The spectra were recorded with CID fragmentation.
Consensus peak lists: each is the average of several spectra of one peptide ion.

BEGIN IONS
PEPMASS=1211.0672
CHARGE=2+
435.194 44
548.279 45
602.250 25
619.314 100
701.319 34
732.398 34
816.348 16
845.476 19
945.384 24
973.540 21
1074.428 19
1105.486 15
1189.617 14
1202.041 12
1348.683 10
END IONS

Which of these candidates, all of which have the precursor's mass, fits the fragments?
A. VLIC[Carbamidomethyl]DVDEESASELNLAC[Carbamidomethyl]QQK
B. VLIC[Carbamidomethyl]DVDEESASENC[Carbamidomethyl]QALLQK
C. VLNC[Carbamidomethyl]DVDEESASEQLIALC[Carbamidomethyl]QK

VLNC[Carbamidomethyl]DVDEESASEQLIALC[Carbamidomethyl]QK, listed as C.

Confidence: very high
Interpreted peaks: 435.194 y(3); 548.279 y(4); 619.314 y(5); 732.398 y(6); 845.476 y(7); 973.540 y(8); 1189.617 y(10); 602.250 b(5); 701.319 b(6); 816.348 b(7); 945.384 b(8); 1074.428 b(9); 1202.041 p-H2O++